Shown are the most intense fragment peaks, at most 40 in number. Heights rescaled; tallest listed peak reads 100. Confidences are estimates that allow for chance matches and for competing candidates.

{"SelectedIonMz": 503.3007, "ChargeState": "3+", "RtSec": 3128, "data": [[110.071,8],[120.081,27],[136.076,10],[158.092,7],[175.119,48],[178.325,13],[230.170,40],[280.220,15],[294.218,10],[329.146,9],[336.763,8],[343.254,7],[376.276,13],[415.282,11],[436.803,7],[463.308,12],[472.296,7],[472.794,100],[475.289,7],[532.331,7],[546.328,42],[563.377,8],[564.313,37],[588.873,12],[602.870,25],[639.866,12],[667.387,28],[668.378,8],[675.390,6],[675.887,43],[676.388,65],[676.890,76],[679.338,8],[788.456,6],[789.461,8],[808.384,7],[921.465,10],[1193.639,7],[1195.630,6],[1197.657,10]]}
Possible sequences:
* (tmt)-K(tmt)IEDFLER (very high, 99%)
Calculated monoisotopic mass: 1506.8812 Da; Mass error: -0.6 ppm; Protein match: Small ribosomal subunit protein uS4 (RPS9, P46781); Precursor neutral mass: 1506.880 Da; Residues the ladder does not order: none
Interpreted peaks:
| m/z | ion |
|---|---|
| 120.081 | imm F |
| 158.092 | y1-NH3 |
| 175.119 | y1 |
| 230.170 | whole tag |
| 294.218 | b1++ |
| 415.282 | b3++ |
| 472.794 | b4++ |
| 546.328 | b5++ |
| 564.313 | y4 |
| 602.870 | b6++ |
| 667.387 | b7++ |
| 679.338 | y5 |
| 808.384 | y6 |
| 921.465 | y7 |

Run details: Taxonomy: Homo sapiens. The sample: material: cultured cells. Enzymatic digestion was performed using trypsin. The peptide ions were fragmented by HCD; the mass spectrometer was Orbitrap Fusion Lumos.